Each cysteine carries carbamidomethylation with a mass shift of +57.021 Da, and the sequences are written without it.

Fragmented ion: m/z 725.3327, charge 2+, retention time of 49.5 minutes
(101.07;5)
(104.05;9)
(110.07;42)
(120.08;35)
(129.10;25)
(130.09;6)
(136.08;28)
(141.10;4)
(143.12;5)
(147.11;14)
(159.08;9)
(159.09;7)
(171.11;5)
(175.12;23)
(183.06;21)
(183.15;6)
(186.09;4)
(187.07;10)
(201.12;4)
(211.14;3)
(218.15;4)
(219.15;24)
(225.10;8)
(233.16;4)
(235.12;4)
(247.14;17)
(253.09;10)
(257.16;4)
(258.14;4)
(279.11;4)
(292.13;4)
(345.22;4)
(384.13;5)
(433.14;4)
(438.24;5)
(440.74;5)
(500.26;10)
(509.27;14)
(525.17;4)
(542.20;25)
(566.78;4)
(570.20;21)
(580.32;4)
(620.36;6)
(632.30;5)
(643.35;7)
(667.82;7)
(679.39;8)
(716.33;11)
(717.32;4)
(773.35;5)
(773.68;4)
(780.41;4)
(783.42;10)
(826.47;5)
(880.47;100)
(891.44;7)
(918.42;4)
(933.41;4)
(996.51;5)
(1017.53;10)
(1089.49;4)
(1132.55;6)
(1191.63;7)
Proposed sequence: DAMDHPYFQAVR
Reliability: 0.99
Elemental formula: C64H92N18O19S | Calculated mass: 1448.6507 Da | Matched intensity: 64% | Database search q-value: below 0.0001 | From protein: non-specific serine/threonine protein kinase (Esi_0174_0014, D8LGL7) | Location: 312-323 | Measured neutral mass: 1448.651 Da | Order taken from the database: F8-Q9, A10-V11
Annotation: 175.12 y1, 345.22 y3, 620.36 y5, 783.42 y6, 880.47 y7, 440.74 y7^2+, 1017.53 y8, 509.27 y8^2+, 1132.55 y9, 566.78 y9^2+, 632.30 y10^2+, 667.82 y11^2+, 187.07 b2, 433.14 b4, 570.20 b5, 257.16 y2-NH3, 159.08 a2, 542.20 a5, 716.33 prec-H2O^2+, 143.12 int(AV-CO), 171.11 int(AV), 225.10 int(DH-CO), 235.12 int(HP), 253.09 int(DH), 384.13 int(MDH), 101.07 immonium Q, 104.05 immonium M, 110.07 immonium H, 120.08 immonium F, 136.08 immonium Y

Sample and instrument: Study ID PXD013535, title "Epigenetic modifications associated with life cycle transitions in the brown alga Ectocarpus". Sampled organism(s): Ectocarpus siliculosus. The sample: strain: Ec32; material: histones from isolated nuclei; extract: acid-extracted histones, SDS-PAGE gel band, protease digest. Protein digestion was performed with trypsin. Instrument = Q Exactive HF-X; fragmentation = HCD.